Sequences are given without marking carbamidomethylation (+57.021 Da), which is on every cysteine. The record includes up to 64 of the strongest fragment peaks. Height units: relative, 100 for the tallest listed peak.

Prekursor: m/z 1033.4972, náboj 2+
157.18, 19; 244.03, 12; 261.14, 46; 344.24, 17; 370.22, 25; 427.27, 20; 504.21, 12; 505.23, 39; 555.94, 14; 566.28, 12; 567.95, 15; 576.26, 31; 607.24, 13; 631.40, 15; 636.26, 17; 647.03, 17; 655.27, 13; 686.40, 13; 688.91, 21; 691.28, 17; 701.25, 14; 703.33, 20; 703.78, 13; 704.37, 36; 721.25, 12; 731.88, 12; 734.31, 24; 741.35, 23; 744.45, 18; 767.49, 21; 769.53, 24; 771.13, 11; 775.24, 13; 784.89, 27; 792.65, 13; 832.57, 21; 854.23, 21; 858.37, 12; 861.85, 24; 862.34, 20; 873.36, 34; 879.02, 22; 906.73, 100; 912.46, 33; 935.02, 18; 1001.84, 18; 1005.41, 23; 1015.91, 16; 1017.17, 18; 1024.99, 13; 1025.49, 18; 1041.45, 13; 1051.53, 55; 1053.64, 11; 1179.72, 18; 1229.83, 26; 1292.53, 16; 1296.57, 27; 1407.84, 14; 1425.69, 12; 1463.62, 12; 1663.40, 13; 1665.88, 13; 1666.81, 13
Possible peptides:
1) ELTGPSGQYEGDKQAMINK: confident, 99%
Modified residues: none | Calculated mass: 2064.9786 Da | Precursor mass error: +0.6 ppm | Intensity explained: 28% | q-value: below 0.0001 | Organism: Trichodesmium erythraeum | Precursor neutral mass: 2064.980 Da | Order taken from the database: E1-L2, G7-Q8, Y9-D12, M16-I17, N18-K19
Fragment annotation: 261.14 y2; 344.24 b3; 505.23 y4; 576.26 y5; 686.40 y6-H2O; 704.37 y6; 741.35 y13^2; 784.89 y14^2; 832.57 y7; 861.85 y16^2; 912.46 y17^2; 1296.57 y11; 1463.62 y13-H2O; 1665.88 y15; 1666.81 y15 isotope

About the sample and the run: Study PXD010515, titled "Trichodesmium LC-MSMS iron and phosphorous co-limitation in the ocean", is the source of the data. Organism: Trichodesmium erythraeum IMS101. Recorded for this sample: strain: IMS101. The digestion used trypsin. The spectra were recorded on Orbitrap Fusion. Fragment masses are of low resolution, good to about 0.5 m/z.